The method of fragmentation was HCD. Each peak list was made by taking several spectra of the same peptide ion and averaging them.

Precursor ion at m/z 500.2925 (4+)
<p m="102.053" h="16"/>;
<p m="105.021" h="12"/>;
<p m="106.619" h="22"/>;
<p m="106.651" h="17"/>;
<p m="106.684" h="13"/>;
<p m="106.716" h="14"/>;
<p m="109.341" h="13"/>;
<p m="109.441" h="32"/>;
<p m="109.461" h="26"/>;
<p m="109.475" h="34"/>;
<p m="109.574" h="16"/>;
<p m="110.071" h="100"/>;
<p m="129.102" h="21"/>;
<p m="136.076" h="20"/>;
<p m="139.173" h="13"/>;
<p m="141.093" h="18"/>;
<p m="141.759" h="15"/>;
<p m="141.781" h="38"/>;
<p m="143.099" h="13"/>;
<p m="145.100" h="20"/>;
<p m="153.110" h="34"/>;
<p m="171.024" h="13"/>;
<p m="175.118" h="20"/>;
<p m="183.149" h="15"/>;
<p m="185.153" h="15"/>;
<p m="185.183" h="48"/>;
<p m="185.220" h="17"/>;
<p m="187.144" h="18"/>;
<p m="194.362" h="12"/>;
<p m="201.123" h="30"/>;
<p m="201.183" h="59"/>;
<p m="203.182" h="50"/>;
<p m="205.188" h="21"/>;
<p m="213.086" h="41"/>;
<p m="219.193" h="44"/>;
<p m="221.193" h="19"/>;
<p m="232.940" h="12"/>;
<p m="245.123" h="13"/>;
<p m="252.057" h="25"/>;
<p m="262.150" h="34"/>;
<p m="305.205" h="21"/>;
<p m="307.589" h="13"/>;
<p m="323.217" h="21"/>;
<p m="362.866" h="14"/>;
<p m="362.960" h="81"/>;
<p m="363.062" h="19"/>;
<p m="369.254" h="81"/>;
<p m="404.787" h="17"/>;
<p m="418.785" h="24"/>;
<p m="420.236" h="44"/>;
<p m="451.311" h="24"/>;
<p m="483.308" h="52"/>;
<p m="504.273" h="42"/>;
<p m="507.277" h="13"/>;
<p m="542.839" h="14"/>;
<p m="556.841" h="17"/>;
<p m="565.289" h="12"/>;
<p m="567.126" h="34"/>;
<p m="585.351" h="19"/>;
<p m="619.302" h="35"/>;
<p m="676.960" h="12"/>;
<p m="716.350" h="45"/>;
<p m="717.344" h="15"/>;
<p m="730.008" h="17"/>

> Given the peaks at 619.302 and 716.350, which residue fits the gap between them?
The gap equals 97.048 and corresponds to proline (P), which has a residue mass of 97.053.

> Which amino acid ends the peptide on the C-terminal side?
Arginine, written R.

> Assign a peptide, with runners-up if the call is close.
(+304.21)-K(+304.21)VEFGLPDLESR 99%

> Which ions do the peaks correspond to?
102.053  imm E
175.118  y1
245.123  y2-NH3
262.150  y2
305.205  intact tag
369.254  b1 2+
418.785  b2 2+
483.308  b3 2+
504.273  y4
556.841  b4 2+
585.351  b5 2+
619.302  y5
716.350  y6
717.344  y6 isotope

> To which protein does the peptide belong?
26S proteasome regulatory subunit 7 homolog A (RPT1A, Q9SSB5), residues 333 to 344.

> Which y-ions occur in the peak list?
y1, y2, y4, y5 and y6.